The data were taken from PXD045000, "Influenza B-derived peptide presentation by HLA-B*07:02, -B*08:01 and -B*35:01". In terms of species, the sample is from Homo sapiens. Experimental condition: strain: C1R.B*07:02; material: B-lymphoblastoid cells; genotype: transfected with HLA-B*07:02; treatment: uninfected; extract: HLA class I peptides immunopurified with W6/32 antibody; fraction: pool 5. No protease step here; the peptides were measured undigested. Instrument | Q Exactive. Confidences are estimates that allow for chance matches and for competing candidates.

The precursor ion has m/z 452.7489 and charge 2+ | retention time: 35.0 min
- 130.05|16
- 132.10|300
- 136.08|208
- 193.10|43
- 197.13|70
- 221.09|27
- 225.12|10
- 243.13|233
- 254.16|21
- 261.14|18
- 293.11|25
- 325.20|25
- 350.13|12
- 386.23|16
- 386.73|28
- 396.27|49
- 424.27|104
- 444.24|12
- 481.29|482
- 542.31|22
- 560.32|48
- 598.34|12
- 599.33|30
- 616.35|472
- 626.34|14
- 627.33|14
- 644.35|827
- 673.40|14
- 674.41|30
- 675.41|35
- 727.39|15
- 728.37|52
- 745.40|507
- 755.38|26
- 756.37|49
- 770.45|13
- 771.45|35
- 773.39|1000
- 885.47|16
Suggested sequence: RPAVGYEL
Posterior probability: 99%
Next best: -
PTMs: none | Calculated mass: 903.4814 Da | Mass error: +2.0 ppm | Share of listed intensity explained: 90% | Bond coverage: 6 of 7 | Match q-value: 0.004 | Measured neutral mass: 903.483 Da | Order taken from the database: R1-P2
Ion assignments: 132.10 is y1, 136.08 is Y immonium, 193.10 is int GY-CO, 221.09 is int GY, 243.13 is y2-H2O, 254.16 is b2, 261.14 is y2, 293.11 is int YE, 325.20 is b3, 350.13 is int GYE, 396.27 is a4, 424.27 is b4, 481.29 is b5, 616.35 is a6, 626.34 is b6-H2O, 627.33 is b6-NH3, 644.35 is b6, 745.40 is a7, 755.38 is b7-H2O, 756.37 is b7-NH3, 773.39 is b7